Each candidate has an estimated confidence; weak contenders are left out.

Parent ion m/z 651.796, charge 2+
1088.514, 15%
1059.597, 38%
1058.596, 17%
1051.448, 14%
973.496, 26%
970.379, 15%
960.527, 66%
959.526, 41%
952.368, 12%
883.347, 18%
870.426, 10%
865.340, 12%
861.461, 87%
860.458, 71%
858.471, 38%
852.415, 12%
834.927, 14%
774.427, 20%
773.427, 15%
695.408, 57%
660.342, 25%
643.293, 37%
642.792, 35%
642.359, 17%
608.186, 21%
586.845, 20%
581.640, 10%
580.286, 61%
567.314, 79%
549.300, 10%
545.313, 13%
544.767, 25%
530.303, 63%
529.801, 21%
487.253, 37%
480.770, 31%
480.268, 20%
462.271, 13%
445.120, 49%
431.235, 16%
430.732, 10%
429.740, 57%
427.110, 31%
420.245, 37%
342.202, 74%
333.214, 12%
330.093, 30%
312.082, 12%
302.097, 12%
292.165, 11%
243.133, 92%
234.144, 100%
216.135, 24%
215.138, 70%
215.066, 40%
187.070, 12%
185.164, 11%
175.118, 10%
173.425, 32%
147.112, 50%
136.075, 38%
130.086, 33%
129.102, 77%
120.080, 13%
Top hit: [Formyl]-DADDYKFSVSK
Chance of being right: 85%
Calculated mass: 1301.5776 Da | Explained intensity: 54% | Bond coverage: 10 of 10 | Protein match: Cell wall-binding repeat protein (CLOSTASPAR_06705, C0DBP8) | Position in protein: 481-491
Identified fragments: y1 at 147.112, y2 at 234.144, y3 at 333.214, y4 at 420.245, y5 at 567.314, y6 at 695.408, y7 at 858.471, y7++ at 429.740, y8 at 973.496, y8++ at 487.253, y9++ at 544.767, y10++ at 580.286, b2 at 215.066, b3 at 330.093, b4 at 445.120, b5 at 608.186, b7 at 883.347, b8 at 970.379, y1-H2O at 129.102, y1-NH3 at 130.086, y2-H2O at 216.135, y5-H2O at 549.300, b3-H2O at 312.082, b4-H2O at 427.110, b7-H2O at 865.340, b8-H2O at 952.368, a2 at 187.070, a3 at 302.097, parent-H2O++ at 642.792, int. YK at 292.165, int. KFSV at 462.271, immonium F at 120.080, immonium Y at 136.075, parent-H2O++ iso1 at 643.293

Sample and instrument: Proteins were digested with trypsin. MS used: Orbitrap Fusion.